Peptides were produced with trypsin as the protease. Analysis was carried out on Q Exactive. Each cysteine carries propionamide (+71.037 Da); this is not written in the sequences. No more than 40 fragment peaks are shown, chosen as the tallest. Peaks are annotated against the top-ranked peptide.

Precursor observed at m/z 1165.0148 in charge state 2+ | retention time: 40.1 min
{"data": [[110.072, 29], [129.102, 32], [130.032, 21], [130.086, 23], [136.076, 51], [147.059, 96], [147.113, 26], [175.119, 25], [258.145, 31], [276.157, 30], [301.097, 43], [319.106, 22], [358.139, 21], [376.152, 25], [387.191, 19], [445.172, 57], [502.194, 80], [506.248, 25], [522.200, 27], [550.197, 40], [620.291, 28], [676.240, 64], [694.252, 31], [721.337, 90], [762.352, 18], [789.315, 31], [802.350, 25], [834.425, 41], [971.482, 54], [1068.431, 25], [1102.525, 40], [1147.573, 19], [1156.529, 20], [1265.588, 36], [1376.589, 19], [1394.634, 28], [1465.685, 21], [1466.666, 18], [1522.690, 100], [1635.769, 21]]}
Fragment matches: 110.072 is immonium H, 129.102 is y1-H2O, 130.086 is y1-NH3, 136.076 is immonium Y, 147.113 is y1, 258.145 is y2-H2O, 276.157 is y2, 301.097 is int. CGS-H2O, 319.106 is int. CGS, 358.139 is b3-H2O, 376.152 is b3, 387.191 is y3-H2O, 506.248 is y4, 522.200 is a4, 550.197 is b4, 620.291 is y5, 676.240 is b6-H2O, 694.252 is b6, 721.337 is y6, 834.425 is y7, 971.482 is y8, 1102.525 is y9, 1265.588 is y10, 1394.634 is y11, 1465.685 is y12, 1522.690 is y13, 1635.769 is y14
Match: [Gln->pyro-Glu]-QTYCGSIGAEYMHITNTEEK
Conf.: high, 99%
Close rivals: none
Formula: C99H149N25O36S2
Precursor mass error: +4.8 ppm
Matched intensity: 69%
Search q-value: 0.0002